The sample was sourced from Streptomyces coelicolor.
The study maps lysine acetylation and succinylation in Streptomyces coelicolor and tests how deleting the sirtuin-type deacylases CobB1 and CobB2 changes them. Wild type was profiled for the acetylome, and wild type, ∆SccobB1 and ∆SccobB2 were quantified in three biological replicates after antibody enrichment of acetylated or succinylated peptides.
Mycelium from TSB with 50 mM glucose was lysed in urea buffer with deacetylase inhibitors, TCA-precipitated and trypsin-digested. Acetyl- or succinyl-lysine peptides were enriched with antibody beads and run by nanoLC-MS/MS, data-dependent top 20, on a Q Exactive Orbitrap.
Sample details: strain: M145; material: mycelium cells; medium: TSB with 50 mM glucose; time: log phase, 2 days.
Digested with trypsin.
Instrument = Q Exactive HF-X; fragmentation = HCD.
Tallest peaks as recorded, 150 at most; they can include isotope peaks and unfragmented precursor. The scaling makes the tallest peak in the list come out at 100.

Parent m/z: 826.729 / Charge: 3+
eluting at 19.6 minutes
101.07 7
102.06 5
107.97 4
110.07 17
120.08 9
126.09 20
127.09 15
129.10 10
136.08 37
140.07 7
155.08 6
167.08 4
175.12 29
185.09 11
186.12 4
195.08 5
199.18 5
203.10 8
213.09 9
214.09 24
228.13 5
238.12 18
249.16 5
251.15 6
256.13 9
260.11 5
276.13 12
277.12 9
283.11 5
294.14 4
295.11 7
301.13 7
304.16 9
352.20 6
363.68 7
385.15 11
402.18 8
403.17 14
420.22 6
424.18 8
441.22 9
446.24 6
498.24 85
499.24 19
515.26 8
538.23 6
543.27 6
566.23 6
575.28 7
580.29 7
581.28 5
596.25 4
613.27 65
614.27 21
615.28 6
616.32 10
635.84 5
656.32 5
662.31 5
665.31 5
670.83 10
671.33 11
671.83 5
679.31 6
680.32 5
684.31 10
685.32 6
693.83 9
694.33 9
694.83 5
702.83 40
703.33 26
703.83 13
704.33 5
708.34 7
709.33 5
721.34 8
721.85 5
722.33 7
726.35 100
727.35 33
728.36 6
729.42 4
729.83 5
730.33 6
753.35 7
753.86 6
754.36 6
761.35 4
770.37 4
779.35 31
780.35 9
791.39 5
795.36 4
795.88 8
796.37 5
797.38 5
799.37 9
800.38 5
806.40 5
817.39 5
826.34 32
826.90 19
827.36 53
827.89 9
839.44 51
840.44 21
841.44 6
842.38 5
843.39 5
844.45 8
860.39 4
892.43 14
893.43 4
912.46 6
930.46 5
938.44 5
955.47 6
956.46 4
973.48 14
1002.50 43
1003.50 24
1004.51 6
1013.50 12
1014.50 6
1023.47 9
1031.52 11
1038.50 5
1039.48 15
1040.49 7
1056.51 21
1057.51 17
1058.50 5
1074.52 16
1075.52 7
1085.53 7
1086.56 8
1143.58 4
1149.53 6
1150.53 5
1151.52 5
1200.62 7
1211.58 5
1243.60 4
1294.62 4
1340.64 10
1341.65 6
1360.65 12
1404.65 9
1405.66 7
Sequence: ETGK[Carbamyl]TYHITPGTM[Oxidation]YLLDGHER, probability 0.70; else anything else, probability 0.30
Observed mass: 2477.165 Da
Annotation: y1 +R 175.12, y2 +E 304.16, y3 +H 441.22, y4 +G 498.24, y5 +D 613.27, y6 +L 726.35, y6++ 363.68, y7 +L 839.44, y7++ 420.22, y8 +Y 1002.50, y9 +M[Oxidation] 1149.53, y9++ 575.28, y12 +PGT 1404.65, y12++ 702.83, y13++ +T 753.35, b7 860.39, b9 +IT 1074.52, y6-H2O 708.34, y9-CH4SO 1085.53, y9-CH4SO++ 543.27, y11-CH4SO 1243.60, y12-CH4SO++ 670.83, y12-H2O++ 693.83, b2-H2O 213.09, b8-H2O 955.47, b9-H2O 1056.51, b12-H2O++ 656.32, b13-H2O++ 729.83, b13-NH3++ 730.33, a1 102.06, a2 203.10, internal-PG-CO 127.09, internal-PG 155.08, internal-TPG-H2O 238.12, internal-HI 251.15, internal-TPG 256.13, internal-YH 301.13, internal-HIT 352.20, internal-TYH 402.18, internal-PGTM[Oxidation] 403.17, internal-TYHI 515.26, internal-PGTM[Oxidation]Y 566.23, internal-PGTM[Oxidation]YL 679.31, immonium H 110.07, immonium Y 136.08, y4 13C 499.24, y5 13C 614.27, y5 13C2 615.28, y12-CH4SO++ 13C 671.33, y12-CH4SO++ 13C2 671.83, internal-PGTM[Oxidation]YL 13C 680.32, y12-H2O++ 13C 694.33, y12-H2O++ 13C2 694.83, y12++ 13C 703.33, y12++ 13C2 703.83, y12++ 13C3 704.33, y6 13C 727.35, y6 13C2 728.36, y13++ 13C 753.86, y13++ 13C2 754.36, y7 13C 840.44, y7 13C2 841.44, y8 13C 1003.50, y8 13C2 1004.51, b9-H2O 13C 1057.51, b9 13C 1075.52, y9 13C 1150.53